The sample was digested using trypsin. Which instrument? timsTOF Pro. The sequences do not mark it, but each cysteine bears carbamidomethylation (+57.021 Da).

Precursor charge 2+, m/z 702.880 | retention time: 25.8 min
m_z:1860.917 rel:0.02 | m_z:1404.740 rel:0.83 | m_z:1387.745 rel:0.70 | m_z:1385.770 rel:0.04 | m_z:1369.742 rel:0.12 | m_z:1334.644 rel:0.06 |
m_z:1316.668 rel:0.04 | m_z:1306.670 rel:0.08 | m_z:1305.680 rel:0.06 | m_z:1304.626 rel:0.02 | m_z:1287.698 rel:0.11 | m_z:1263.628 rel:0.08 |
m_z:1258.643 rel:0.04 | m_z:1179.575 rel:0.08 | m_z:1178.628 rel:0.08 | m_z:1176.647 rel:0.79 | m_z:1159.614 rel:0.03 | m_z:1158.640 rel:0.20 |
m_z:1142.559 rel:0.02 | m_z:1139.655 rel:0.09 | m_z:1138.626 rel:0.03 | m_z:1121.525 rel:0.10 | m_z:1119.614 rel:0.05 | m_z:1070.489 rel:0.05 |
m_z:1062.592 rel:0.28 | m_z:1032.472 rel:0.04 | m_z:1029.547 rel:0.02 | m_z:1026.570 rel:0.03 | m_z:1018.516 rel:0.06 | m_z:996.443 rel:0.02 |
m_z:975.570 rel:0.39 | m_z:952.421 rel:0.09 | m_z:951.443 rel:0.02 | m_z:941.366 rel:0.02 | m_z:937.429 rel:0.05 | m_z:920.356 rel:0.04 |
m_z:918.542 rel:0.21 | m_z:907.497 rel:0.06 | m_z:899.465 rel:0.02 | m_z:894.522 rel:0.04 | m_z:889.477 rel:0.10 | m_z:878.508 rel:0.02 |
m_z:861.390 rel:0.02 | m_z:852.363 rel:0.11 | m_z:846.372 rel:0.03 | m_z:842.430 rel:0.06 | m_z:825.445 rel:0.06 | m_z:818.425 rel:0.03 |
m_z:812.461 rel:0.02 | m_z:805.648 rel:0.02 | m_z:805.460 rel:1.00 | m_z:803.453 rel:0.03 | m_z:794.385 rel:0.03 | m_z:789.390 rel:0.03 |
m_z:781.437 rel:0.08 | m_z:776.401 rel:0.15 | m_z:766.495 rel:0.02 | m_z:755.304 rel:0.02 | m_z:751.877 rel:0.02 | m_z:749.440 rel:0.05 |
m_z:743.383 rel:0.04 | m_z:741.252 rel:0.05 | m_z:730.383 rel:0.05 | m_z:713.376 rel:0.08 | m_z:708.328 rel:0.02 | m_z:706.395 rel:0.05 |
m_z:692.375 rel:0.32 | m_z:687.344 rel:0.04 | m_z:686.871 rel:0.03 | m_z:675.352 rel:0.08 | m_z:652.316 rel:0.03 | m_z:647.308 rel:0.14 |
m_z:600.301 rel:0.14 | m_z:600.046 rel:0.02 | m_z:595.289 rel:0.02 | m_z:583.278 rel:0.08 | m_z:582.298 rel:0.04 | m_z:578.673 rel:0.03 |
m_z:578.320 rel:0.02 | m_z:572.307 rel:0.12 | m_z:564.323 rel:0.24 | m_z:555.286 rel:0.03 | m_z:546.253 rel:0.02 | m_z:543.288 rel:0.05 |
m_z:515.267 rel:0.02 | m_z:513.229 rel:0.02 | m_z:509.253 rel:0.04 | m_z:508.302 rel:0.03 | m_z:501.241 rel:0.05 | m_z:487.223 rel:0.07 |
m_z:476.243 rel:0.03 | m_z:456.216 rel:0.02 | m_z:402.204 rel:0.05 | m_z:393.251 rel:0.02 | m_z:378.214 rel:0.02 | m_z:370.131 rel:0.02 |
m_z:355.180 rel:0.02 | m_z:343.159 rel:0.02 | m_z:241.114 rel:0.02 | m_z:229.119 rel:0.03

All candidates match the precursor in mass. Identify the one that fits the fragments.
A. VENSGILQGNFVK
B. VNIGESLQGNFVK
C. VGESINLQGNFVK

Answer: A, VENSGILQGNFVK. Ion matches (b and y): 15 for A, 8 for B and 9 for C.

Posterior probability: 0.99
Annotated peaks: {"393.25": "y3", "564.32": "y5", "692.38": "y6", "805.46": "y7", "918.54": "y8", "975.57": "y9", "1062.59": "y10", "1176.65": "y11", "1305.68": "y12", "229.12": "b2", "343.16": "b3", "487.22": "b5", "600.30": "b6", "713.38": "b7", "1258.64": "b12", "675.35": "y6-NH3", "1158.64": "y11-H2O", "1159.61": "y11-NH3", "582.30": "b6-H2O", "583.28": "b6-NH3", "1142.56": "b11-NH3", "572.31": "a6"}